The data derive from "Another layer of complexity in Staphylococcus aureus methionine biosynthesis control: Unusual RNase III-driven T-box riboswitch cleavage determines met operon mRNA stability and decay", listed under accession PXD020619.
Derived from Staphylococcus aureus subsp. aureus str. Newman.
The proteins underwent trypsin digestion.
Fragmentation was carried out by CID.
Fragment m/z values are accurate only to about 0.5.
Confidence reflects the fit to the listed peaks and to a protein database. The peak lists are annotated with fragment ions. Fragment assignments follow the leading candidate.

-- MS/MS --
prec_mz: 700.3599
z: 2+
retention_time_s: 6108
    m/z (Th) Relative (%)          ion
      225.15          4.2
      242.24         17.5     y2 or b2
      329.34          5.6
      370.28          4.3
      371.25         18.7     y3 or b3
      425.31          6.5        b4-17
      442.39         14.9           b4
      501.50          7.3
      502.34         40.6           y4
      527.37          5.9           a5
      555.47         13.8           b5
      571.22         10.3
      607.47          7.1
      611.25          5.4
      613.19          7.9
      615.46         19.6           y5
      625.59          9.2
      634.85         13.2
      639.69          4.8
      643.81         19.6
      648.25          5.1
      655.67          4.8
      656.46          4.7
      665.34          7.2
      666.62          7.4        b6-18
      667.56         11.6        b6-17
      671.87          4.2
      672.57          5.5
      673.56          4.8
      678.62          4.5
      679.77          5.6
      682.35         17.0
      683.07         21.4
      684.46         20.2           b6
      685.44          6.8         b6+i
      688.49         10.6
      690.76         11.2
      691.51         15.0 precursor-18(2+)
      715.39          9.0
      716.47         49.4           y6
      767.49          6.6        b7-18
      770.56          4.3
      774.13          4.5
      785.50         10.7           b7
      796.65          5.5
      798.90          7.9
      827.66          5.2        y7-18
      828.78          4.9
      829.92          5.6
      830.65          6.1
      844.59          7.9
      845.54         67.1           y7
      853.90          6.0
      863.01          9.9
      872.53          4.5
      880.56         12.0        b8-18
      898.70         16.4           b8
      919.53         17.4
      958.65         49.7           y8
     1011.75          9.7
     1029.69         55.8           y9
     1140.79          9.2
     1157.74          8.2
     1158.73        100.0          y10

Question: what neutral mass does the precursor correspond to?
1398.705 Da [(m/z − 1.00728) × 2].

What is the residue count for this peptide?
Residues: 12.

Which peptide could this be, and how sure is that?
IQEALETLMEGR(+10)
Probability: 0.99
Lower-ranked matches: none

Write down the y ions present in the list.
y4, y5, y6, y7, y8, y9 and y10.

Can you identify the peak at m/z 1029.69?
The signal at m/z 1029.69 corresponds to y9, namely the last 9 residues (ALETLMEGR), charge 1+.